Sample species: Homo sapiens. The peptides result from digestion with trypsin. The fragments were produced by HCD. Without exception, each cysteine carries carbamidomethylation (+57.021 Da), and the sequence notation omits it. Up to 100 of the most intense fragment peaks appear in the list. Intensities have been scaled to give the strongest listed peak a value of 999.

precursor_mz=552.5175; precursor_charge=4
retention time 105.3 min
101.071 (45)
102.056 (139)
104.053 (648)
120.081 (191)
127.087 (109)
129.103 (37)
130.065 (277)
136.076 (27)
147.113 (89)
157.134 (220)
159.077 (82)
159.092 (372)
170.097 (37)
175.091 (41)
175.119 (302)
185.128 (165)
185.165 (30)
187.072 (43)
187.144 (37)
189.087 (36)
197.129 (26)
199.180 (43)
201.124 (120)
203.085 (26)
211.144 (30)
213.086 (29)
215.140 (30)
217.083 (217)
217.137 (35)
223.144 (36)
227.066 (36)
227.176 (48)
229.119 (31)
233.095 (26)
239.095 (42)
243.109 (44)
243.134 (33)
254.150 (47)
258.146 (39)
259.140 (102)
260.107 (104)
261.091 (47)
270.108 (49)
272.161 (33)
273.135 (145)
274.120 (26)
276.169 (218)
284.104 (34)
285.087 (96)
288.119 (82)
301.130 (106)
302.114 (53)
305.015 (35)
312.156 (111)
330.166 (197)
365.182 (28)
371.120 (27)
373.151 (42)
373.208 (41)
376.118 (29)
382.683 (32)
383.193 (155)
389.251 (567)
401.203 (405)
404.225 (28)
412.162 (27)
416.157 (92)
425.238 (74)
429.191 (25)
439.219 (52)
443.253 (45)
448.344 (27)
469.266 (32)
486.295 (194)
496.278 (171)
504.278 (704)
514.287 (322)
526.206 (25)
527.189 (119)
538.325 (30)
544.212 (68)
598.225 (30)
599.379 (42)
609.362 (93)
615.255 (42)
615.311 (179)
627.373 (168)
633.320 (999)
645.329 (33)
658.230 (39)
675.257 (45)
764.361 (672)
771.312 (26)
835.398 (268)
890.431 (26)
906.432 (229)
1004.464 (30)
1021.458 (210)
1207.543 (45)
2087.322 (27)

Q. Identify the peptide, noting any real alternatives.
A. LASEILMQNWDAAMEDLTR - confident

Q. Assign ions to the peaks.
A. 633.320 [y5], 504.278 [y4], 764.361 [y6], 104.053 [imm M], 389.251 [y3], 401.203 [b4], 159.092 [imm W], 514.287 [b5], 175.119 [y1], 835.398 [y7], 906.432 [y8], 157.134 [a2], 276.169 [y2], 217.083 [internal-SE], 1021.458 [y9], 330.166 [internal-SEI], 486.295 [a5], 615.311 [y5-18], 496.278 [b5-18], 627.373 [b6], 185.128 [b2], 383.193 [b4-18], 273.135 [internal-NW-28], 102.056 [imm E], 201.124 [internal-DL-28], 312.156 [internal-SEI-18], 301.130 [internal-NW], 260.107 [internal-MQ], 259.140 [y2-17], 609.362 [b6-18], 416.157 [internal-NWD], 288.119 [internal-ASE], 159.077 [internal-AS], 544.212 [internal-QNWD], 302.114 [internal-WD], 270.108 [internal-ASE-18], 227.176 [internal-IL], 261.091 [internal-ME], 254.150 [b3-18], 101.071 [imm Q], 1207.543 [y10], 443.253 [internal-SEIL], 243.109 [internal-QN], 187.072 [internal-DA], 199.180 [internal-IL-28], 599.379 [a6], 373.151 [internal-WDA], 175.091 [internal-AM-28], 373.208 [a4], 187.144 [internal-LT-28], 189.087 [internal-SE-28], 243.134 [internal-EI], 272.161 [b3], 382.683 [y6^2], 229.119 [internal-DL], 215.140 [internal-LT], 376.118 [internal-MED], 197.129 [internal-LT-18], 274.120 [internal-AAM], 233.095 [internal-ME-28], 203.085 [internal-AM], 429.191 [internal-QNW]

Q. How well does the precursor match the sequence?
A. The calculated m/z is 552.5172, so the error is +0.5 ppm.